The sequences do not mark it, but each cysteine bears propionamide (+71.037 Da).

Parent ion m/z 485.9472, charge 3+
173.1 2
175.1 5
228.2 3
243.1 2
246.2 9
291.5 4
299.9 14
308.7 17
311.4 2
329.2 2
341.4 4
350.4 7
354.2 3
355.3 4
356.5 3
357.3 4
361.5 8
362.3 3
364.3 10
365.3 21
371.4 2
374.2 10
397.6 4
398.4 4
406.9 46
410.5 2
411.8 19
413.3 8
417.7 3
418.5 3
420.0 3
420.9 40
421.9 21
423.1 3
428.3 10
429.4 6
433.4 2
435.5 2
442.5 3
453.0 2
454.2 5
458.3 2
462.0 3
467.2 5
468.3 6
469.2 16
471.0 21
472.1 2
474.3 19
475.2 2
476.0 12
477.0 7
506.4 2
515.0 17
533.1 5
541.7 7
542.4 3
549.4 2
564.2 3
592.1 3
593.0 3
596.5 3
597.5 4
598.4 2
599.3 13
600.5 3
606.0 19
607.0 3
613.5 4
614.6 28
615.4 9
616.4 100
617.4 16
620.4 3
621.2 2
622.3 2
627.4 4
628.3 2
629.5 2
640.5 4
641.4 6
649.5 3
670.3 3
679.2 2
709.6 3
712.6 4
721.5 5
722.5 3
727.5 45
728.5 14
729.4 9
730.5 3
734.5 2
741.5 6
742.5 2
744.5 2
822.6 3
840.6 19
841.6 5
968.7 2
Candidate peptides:
* VKTVGELIQNQAR | 99%
Modifications: none | Molecular formula: C62H110N20O20 | Backbone bonds with an ion: 8 of 12 | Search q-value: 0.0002 | Order taken from the database: V1-T3, G5-L7
Interpreted peaks: y1 175.1; y2 246.2; y5²⁺ 308.7; b3 329.2; b7²⁺ 364.3; y6²⁺ 365.3; y3 374.2; b8-H2O²⁺ 411.8; b8²⁺ 420.9; b4 428.3; b5-NH3 468.3; b9-H2O²⁺ 476.0; y9²⁺ 515.0; y5-NH3 599.3; y5-NH3 isotope 600.5; b11²⁺ or y11-H2O²⁺ 606.0; y5 616.4; y5 isotope 617.4; b12²⁺ 641.4; b7 727.5; b7 isotope 728.5; b8 840.6; b8 isotope 841.6; b9 968.7

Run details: Peptides were generated by digestion with trypsin. MS/MS on LTQ Orbitrap Velos, fragmentation by CID. Expect fragment mass errors of up to 0.5 m/z.